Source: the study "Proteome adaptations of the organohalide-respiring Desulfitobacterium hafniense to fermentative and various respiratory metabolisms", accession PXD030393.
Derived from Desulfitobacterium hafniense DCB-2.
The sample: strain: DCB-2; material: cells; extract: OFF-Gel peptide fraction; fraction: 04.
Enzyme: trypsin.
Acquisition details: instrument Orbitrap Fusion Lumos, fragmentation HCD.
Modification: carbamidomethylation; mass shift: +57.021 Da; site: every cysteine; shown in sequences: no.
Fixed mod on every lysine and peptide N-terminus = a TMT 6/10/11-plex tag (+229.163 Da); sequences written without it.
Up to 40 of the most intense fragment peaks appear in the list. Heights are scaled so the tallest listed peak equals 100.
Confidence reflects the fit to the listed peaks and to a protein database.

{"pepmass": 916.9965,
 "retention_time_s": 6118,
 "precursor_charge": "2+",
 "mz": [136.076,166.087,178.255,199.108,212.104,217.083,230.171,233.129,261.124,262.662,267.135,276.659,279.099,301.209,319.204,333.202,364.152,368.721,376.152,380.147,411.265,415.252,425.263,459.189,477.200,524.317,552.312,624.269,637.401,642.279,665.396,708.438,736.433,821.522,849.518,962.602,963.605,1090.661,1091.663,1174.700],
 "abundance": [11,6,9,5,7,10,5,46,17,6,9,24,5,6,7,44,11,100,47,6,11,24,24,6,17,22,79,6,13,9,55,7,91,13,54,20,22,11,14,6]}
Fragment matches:
y1: 166.087
y2: 267.135
y5: 642.279
b1: 301.209
b2: 415.252
b3: 552.312
b4: 665.396
b5: 736.433
b6: 849.518
b7: 962.602
b8: 1090.661
y3-H2O: 364.152
y5-H2O: 624.269
a3: 524.317
a4: 637.401
a5: 708.438
a6: 821.522
int TP: 199.108
int DT: 217.083
int PY-CO: 233.129
int PY: 261.124
int YD: 279.099
int PYD: 376.152
int YDT: 380.147
int TPYD: 477.200
imm(Y): 136.076
tag ion: 230.171
b7+i: 963.605
b8+i: 1091.663
Candidate peptides: {"ANHLAIIQTPYDTF": "99%"}
Modifications: only the fixed ones
Calculated mass: 1831.9671 Da
Precursor error: +6.2 ppm
Explained intensity: 72%
Bonds covered: 11 of 13
Organism: Desulfitobacterium hafniense
Observed mass: 1831.978 Da
Order not fixed by the main ion series: P10-D12